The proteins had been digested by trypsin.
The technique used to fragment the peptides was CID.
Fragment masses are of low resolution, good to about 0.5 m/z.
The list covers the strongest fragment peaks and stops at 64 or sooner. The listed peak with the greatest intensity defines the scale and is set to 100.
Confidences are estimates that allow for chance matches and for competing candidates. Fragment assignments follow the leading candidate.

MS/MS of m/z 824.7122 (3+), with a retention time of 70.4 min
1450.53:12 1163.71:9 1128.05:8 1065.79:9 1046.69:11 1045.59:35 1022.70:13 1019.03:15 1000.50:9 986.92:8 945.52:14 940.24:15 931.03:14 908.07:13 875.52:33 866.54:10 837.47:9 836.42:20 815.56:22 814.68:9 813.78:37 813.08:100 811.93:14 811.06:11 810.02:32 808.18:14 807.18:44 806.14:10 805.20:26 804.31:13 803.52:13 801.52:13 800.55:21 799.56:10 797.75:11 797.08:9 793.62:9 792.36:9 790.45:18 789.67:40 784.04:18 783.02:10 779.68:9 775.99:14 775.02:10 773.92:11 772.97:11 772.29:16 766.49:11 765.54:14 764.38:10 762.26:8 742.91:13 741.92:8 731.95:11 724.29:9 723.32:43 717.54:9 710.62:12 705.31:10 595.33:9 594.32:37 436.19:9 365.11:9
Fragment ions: 365.11 y3 | 436.19 y4 | 594.32 y6 | 723.32 y7 | 836.42 y8 | 1022.70 y9 | 764.38 y13^2 | 908.07 y16^2 | 986.92 y18^2 | 945.52 b10 | 1450.53 b14 | 875.52 b16^2 | 940.24 b17^2 | 1019.03 b19^2 | 1128.05 b21^2 | 1163.71 b22^2 | 705.31 y7-H2O | 810.02 b15-H2O^2 | 866.54 b16-H2O^2 | 931.03 b17-H2O^2 | 1045.59 b20-H2O^2 | 595.33 y6 M+1 | 724.29 y7 M+1 | 837.47 y8 M+1
Proposed peptide: VELGTGTTDANM[Oxidation]DEWLEGTAFAK (99%)
Modified residues: oxidation on M12 | Mass error: -0.6 ppm | Share of listed intensity explained: 37% | Bonds covered: 11 of 22 | Observed mass: 2471.115 Da